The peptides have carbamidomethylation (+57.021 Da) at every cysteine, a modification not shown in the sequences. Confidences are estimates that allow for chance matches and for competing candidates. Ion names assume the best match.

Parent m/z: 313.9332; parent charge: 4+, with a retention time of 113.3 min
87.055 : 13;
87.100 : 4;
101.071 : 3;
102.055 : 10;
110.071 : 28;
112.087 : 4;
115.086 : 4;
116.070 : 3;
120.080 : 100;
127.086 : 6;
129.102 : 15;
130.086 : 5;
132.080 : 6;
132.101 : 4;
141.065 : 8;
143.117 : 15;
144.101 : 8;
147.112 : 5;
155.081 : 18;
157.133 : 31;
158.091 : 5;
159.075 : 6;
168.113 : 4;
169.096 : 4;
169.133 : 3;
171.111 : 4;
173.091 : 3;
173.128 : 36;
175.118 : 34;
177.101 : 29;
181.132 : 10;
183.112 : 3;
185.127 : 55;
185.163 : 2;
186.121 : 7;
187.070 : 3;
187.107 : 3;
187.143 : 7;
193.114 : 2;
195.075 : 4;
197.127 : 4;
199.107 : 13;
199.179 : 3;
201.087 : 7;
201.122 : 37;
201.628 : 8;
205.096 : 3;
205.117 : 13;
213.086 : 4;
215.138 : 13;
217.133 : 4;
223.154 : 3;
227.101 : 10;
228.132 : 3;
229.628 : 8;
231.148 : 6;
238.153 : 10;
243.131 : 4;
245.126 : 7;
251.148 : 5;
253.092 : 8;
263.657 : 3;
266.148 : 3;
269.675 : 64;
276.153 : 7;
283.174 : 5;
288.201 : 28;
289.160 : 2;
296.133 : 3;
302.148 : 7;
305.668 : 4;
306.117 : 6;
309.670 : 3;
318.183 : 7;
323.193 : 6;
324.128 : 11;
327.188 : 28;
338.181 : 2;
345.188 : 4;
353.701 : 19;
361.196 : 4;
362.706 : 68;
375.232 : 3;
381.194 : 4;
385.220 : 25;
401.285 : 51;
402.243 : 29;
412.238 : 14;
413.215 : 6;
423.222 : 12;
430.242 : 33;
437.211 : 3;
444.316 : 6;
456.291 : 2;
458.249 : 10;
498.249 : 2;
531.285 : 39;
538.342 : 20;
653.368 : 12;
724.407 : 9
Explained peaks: 175.118 (y1); 288.201 (y2); 401.285 (y3); 538.342 (y4); 269.675 (y4^2); 653.368 (y5); 327.188 (y5^2); 724.407 (y6); 362.706 (y6^2); 412.238 (y7^2); 186.121 (b2); 283.174 (b3); 430.242 (b4); 158.091 (y1-NH3); 318.183 (y5-H2O^2); 353.701 (y6-H2O^2); 168.113 (b2-H2O); 169.096 (b2-NH3); 266.148 (b3-NH3); 413.215 (b4-NH3); 531.285 (b10-NH3^2); 127.086 (internal GP-CO); 143.117 (internal VA-CO); 155.081 (internal GP); 159.075 (internal AD-CO); 171.111 (internal VA); 187.070 (internal AD); 217.133 (internal PF-CO); 223.154 (internal HL-CO); 245.126 (internal PF); 251.148 (internal HL); 253.092 (internal DH); 302.148 (internal GPF); 324.128 (internal ADH); 437.211 (internal ADHL); 110.071 (imm(H)); 112.087 (imm(R-NH3)); 120.080 (imm(F))
Peptide call: KGPFVADHLLR
Confidence: almost certain, 99%
PTMs: none
Formula: C58H93N17O14
Precursor mass error: -4.1 ppm
Share of listed intensity explained: 55%
Bond coverage: 9 of 10
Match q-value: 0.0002

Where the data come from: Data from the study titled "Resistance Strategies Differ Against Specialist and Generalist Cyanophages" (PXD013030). The sample: organism: Synechococcus; treatment: cyanophage infection. Cleaved with trypsin. Spectra from Q Exactive, fragmentation method HCD.